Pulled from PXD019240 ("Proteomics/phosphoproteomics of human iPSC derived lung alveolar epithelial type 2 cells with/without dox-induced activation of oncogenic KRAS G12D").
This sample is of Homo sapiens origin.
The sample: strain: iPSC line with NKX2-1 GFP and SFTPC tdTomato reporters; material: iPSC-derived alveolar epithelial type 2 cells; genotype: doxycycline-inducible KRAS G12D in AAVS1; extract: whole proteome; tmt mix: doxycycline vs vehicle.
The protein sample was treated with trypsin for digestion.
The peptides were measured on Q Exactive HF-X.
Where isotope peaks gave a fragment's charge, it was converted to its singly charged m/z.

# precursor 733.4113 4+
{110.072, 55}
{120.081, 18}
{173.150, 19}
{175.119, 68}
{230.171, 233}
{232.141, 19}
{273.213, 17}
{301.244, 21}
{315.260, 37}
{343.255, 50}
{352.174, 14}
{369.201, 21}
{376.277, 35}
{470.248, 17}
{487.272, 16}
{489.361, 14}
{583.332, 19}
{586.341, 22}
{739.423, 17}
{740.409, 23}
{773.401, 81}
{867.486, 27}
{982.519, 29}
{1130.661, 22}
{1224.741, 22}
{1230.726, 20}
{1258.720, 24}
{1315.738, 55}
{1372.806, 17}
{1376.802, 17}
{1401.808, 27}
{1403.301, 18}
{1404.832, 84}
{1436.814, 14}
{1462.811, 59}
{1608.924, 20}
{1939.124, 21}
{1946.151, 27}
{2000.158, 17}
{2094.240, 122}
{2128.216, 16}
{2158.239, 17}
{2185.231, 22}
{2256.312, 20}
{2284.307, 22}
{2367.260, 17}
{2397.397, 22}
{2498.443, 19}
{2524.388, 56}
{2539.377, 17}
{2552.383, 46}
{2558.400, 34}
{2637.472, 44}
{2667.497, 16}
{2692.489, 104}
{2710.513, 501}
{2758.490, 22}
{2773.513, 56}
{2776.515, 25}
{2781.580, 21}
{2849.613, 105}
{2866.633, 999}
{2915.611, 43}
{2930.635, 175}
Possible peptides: {"(+229.16)-ISGGNDK(+229.16)QGFPM(+15.99)K(+229.16)QGVLTHGR": "99%"}
Theoretical neutral mass: 2929.6165 Da
Share of listed intensity explained: 38%
Bond coverage: 14 of 20
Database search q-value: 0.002
From protein: Small ribosomal subunit protein eS6 (RPS6, P62753)
Position in protein: 52-72
Protein's organism: Homo sapiens
Observed mass: 2929.616 Da
Residues whose order the peaks leave open: S2-D6, P11-M12, G15-V16
Matched peaks:
{110.072, 55} immonium H
{120.081, 18} immonium F
{173.150, 19} unknown
{175.119, 68} y1
{230.171, 233} tag ion
{232.141, 19} y2
{273.213, 17} unknown
{301.244, 21} unknown
{315.260, 37} a1
{343.255, 50} b1
{352.174, 14} y3-NH3
{369.201, 21} y3
{376.277, 35} unknown
{470.248, 17} y4
{487.272, 16} unknown
{489.361, 14} unknown
{583.332, 19} y5
{586.341, 22} unknown
{739.423, 17} y7
{740.409, 23} unknown
{773.401, 81} b6
{867.486, 27} y8
{982.519, 29} unknown
{1130.661, 22} b7
{1224.741, 22} y9
{1230.726, 20} a8
{1258.720, 24} b8
{1315.738, 55} b9
{1372.806, 17} unknown
{1376.802, 17} unknown
{1401.808, 27} unknown
{1403.301, 18} unknown
{1404.832, 84} y11-CH4SO
{1436.814, 14} unknown
{1462.811, 59} b10
{1608.924, 20} y13-CH4SO
{1939.124, 21} unknown
{1946.151, 27} unknown
{2000.158, 17} b13-CH4SO
{2094.240, 122} y15-CH4SO
{2128.216, 16} b14-CH4SO
{2158.239, 17} y15
{2185.231, 22} b15-CH4SO
{2256.312, 20} unknown
{2284.307, 22} b16-CH4SO
{2367.260, 17} unknown
{2397.397, 22} b17-CH4SO
{2498.443, 19} b18-CH4SO
{2524.388, 56} y20-CH4SO
{2539.377, 17} unknown
{2552.383, 46} unknown
{2558.400, 34} unknown
{2637.472, 44} unknown
{2667.497, 16} unknown
{2692.489, 104} unknown
{2710.513, 501} unknown
{2758.490, 22} unknown
{2773.513, 56} unknown
{2776.515, 25} unknown
{2781.580, 21} unknown
{2849.613, 105} unknown
{2866.633, 999} unknown
{2915.611, 43} unknown
{2930.635, 175} p